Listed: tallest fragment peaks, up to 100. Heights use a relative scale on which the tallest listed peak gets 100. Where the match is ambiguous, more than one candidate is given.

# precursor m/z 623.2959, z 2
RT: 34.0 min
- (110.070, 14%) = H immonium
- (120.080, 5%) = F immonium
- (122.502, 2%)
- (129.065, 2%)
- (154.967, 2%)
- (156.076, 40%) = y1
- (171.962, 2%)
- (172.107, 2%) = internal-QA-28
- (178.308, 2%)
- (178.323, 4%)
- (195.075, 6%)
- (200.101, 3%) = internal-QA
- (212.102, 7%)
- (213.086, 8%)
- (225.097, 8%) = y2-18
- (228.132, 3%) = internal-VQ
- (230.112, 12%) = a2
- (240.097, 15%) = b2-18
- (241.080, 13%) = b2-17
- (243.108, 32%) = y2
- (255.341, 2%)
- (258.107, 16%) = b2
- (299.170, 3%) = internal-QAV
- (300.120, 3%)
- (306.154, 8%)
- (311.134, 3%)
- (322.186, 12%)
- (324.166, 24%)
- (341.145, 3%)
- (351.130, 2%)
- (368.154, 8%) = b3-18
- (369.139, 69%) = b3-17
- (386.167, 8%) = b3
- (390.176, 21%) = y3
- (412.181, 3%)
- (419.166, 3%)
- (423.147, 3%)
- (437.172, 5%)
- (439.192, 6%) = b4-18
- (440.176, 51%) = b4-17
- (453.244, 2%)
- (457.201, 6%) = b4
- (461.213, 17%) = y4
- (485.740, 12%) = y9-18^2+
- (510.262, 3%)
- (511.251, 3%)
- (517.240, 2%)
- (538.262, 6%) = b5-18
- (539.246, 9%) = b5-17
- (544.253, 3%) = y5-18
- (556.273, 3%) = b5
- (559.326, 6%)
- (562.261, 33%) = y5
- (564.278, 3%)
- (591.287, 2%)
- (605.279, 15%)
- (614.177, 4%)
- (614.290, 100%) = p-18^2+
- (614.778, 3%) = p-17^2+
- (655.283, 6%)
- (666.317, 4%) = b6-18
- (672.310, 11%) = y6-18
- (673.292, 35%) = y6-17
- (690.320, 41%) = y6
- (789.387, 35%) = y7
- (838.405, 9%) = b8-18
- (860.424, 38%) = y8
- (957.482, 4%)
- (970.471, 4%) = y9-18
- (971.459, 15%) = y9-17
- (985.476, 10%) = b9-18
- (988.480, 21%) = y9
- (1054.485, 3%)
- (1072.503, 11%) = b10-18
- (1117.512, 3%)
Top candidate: QEQAVQTAFSH
Chance of being right: 0.99
Modifications: none
Calculated mass: 1244.5786 Da
Precursor error: -1.1 ppm
Intensity explained: 82%
Precursor neutral mass: 1244.577 Da
Cleavage: one end was not made by the enzyme

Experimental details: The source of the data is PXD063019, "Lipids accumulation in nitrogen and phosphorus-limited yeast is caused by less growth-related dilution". Species in the dataset: Yarrowia lipolytica and Rhodotorula toruloides. Proteins were digested with trypsin. Method used for fragmentation: HCD.